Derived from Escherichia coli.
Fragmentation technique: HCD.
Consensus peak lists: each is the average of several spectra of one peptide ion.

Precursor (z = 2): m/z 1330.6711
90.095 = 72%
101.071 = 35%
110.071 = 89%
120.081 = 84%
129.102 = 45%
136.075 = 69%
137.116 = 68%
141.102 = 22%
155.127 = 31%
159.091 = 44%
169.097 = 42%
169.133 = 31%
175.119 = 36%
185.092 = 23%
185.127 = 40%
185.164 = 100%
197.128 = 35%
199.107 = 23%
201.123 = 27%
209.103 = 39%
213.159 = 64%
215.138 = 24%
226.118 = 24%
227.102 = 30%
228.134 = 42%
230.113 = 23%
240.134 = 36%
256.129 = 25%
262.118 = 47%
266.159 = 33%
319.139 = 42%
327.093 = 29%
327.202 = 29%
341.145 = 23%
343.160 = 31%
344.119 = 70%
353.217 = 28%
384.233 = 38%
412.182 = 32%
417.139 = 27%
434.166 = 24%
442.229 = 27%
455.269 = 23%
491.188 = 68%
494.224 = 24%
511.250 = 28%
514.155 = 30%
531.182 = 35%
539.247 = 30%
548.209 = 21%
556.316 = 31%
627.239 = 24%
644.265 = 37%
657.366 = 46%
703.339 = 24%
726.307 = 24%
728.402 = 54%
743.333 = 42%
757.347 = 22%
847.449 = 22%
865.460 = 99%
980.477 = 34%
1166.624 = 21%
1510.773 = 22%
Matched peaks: 101.07 = Imm-Q; 110.07 = Imm-H; 120.08 = Imm-F; 185.16 = a2; 213.16 = b2; 327.20 = b3; 442.23 = b4; 539.25 = b5-NH3; 703.34 = b6; 743.33 = b7-NH3
Plausible peptides: {"VINDNFGIIEGLM(+43.01)TTVHATTATQK(+43.01)": "low"}